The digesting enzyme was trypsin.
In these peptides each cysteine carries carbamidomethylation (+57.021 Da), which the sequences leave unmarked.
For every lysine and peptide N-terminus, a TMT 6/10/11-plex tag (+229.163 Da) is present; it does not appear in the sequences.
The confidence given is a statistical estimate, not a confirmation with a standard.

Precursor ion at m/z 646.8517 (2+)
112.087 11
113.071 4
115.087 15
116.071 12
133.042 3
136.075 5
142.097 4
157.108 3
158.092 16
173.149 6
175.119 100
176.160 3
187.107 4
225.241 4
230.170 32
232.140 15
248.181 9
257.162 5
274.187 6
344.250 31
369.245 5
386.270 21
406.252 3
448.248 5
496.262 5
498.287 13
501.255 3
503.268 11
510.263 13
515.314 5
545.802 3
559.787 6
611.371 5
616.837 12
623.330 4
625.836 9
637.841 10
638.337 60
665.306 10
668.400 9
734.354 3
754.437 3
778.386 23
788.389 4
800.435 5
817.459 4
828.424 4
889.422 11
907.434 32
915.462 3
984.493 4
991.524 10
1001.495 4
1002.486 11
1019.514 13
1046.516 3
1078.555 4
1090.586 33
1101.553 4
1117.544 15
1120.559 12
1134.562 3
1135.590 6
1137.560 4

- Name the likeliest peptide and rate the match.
  RELGCSSVR (secure)

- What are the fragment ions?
  imm. R-NH3 at 112.087, imm. C(cam) at 133.042, y1-H2O at 157.108, y1-NH3 at 158.092, y1 at 175.119, int(SV) at 187.107, intact tag at 230.170, y2-NH3 at 257.162, y2 at 274.187, b1 at 386.270, y4 at 448.248, b2-NH3 at 498.287, b7-H2O++ at 501.255, b7++ at 510.263, b2 at 515.314, b8++ at 559.787, b3-NH3 at 611.371, precursor-H2O++ at 637.841, precursor-NH3++ at 638.337, y6 at 665.306, b4-NH3 at 668.400, y7 at 778.386, b5-NH3 at 828.424, y8-H2O at 889.422, y8 at 907.434, b6-NH3 at 915.462, a7 at 991.524, b7-H2O at 1001.495, b7-NH3 at 1002.486, b7 at 1019.514, b8-NH3 at 1101.553

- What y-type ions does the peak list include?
  y1, y2, y4, y6, y7 and y8.

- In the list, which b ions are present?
  b1, b2, b7 and b8.

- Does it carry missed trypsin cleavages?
  missed=1; after R1.